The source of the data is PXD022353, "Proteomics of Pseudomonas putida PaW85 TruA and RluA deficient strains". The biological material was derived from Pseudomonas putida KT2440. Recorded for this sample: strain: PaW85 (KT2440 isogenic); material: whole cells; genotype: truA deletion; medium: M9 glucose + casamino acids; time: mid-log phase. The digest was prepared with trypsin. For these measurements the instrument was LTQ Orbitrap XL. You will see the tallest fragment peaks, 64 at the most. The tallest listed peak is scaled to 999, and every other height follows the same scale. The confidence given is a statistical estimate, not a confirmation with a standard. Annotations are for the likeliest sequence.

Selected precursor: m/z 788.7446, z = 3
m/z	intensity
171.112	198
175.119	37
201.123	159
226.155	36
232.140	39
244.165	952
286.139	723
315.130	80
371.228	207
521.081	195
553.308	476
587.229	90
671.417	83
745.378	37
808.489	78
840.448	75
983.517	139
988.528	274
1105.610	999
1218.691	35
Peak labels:
y1	175.12
y2	232.14
y7	671.42
y11	1105.61
y11++	553.31
y12	1218.69
y16++	840.45
y19++	983.52
b2	171.11
b3	286.14
int IS	201.12
int NEA	315.13
Putative peptide: LGDISAQFNEALPEAHGLIGVGR 90%
PTMs: none
Theoretical neutral mass: 2363.2234 Da
Precursor mass error: -4.8 ppm
Share of listed intensity explained: 62%
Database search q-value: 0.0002
Species: Pseudomonas putida
Precursor neutral mass: 2363.212 Da
Order not fixed by the main ion series: L1-G2, S5-Q7, F8-A11, P13-H16, G17-V21